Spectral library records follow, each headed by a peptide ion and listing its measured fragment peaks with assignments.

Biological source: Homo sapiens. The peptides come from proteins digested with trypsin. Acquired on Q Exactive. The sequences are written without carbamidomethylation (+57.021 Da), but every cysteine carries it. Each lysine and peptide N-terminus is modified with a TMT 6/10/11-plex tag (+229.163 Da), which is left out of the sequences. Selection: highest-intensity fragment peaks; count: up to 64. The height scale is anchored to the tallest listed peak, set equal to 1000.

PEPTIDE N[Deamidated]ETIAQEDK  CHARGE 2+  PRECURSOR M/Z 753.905
- 110.071	99
- 112.086	45
- 115.086	35
- 116.070	38
- 136.076	78
- 140.082	67
- 158.092	86
- 173.149	105
- 175.119	236
- 175.156	83
- 186.153	139
- 188.159	50
- 212.103	23
- 212.139	29
- 230.170	991 <whole tag>
- 241.081	26
- 247.196	46
- 248.181	314
- 254.160	30
- 255.145	215
- 272.171	465
- 273.212	303
- 345.197	1000 <b1>
- 376.275	458 <y1>
- 430.286	60
- 446.245	35 <a2>
- 458.280	91
- 474.239	115 <b2>
- 491.302	109 <y2>
- 531.261	40
- 547.293	64 <a3>
- 557.276	37 <b3-H2O>
- 558.344	32
- 575.286	121 <b3>
- 586.338	82
- 620.344	84 <y3>
- 660.375	113 <a4>
- 676.307	127
- 688.370	129 <b4>
- 715.382	40
- 748.401	91 <y4>
- 759.407	94 <b5>
- 792.338	29
- 819.439	129 <y5>
- 830.407	84
- 859.469	24 <a6>
- 887.464	49 <b6>
- 918.444	30
- 932.522	43 <y6>
- 974.462	83
- 1016.516	34 <b7>
- 1033.573	46 <y7>
- 1049.436	24
- 1078.510	24
- 1106.506	33
- 1131.535	85 <b8>
- 1144.604	28 <y8-H2O>
- 1161.522	24
- 1162.518	46
- 1162.628	113
- 1235.543	25
- 1350.581	36
- 1351.708	26
- 1352.691	49
Probability: 99%

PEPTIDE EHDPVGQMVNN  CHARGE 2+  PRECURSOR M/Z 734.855
- 110.071	58 <immonium H>
- 133.060	47 <y1>
- 136.075	27
- 158.092	17 <internal GQ-CO>
- 167.081	16
- 169.060	23
- 169.133	91 <internal PV-CO>
- 173.149	22
- 175.118	35
- 184.107	14
- 185.055	18
- 185.092	15
- 186.087	96 <internal GQ>
- 186.153	17
- 188.066	33
- 197.128	38 <internal PV>
- 203.121	61 <internal MV-CO>
- 212.066	21
- 213.050	49
- 214.117	24 <internal VN>
- 224.102	15
- 229.092	18 <y2-H2O>
- 230.077	81 <y2-NH3>
- 230.170	171 <whole tag>
- 231.115	18 <internal MV>
- 234.640	16
- 247.103	63 <y2>
- 248.638	37
- 253.092	18 <internal HD>
- 254.150	36 <internal PVG>
- 270.159	21
- 271.176	35
- 306.152	252
- 317.126	27 <internal GQM>
- 331.217	51 <a1>
- 340.681	48
- 354.176	20
- 354.678	292
- 359.212	126 <b1>
- 376.274	40
- 381.209	16
- 382.208	38 <internal PVGQ>
- 390.215	193
- 404.213	143 <b5++>
- 432.724	103 <b6++>
- 441.237	160
- 468.276	56 <a2>
- 482.754	32
- 496.271	117 <b2>
- 496.752	103 <b7++>
- 513.296	33
- 539.313	23
- 562.271	13 <b8++>
- 593.286	34 <b3-H2O>
- 610.298	17
- 611.297	1000 <b3>
- 620.370	21
- 708.350	95 <b4>
- 779.423	63 <a5>
- 807.416	64 <b5>
- 864.439	161 <b6>
- 881.465	38
- 964.501	35 <a7>
- 992.495	86 <b7>
Probability: 99%

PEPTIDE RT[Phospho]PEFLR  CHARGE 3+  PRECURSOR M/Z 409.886
- 110.071	58
- 112.087	201 <immonium R-NH3>
- 115.086	120
- 116.070	202
- 119.049	91
- 120.081	412 <immonium F>
- 136.076	446
- 153.102	88
- 156.113	114
- 158.092	317 <y1-NH3>
- 172.136	55
- 172.628	61
- 175.119	775 <y1>
- 175.156	48
- 176.159	123
- 179.641	196
- 188.159	86
- 193.639	354 <b1++>
- 199.107	160
- 200.641	144
- 215.114	93
- 218.181	163
- 221.160	286
- 227.102	378
- 229.186	59
- 230.167	1000
- 232.140	177
- 233.164	130
- 235.157	804 <b2-H3PO4++>
- 240.162	106
- 247.196	267
- 248.180	273
- 249.123	57
- 252.661	48
- 261.160	63
- 261.174	199
- 270.148	149
- 271.176	162 <y2-NH3>
- 273.211	93
- 284.146	60 <b2++>
- 288.202	206 <y2>
- 301.208	83
- 334.208	90
- 343.213	60
- 344.249	165
- 348.205	112 <b4-H3PO4++>
- 357.212	52
- 363.180	130
- 369.244	197
- 374.170	168 <internal PEF>
- 377.226	56 <parent-H3PO4+++>
- 400.704	58
- 407.743	48
- 418.244	84 <y3-NH3>
- 435.270	375 <y3>
- 442.296	61
- 448.240	61
- 452.281	146
- 469.308	65 <b2-H3PO4>
- 469.755	47
- 470.294	76
- 546.302	221 <y4-H2O>
- 564.313	200 <y4>
- 661.365	396 <y5>
Probability: 99%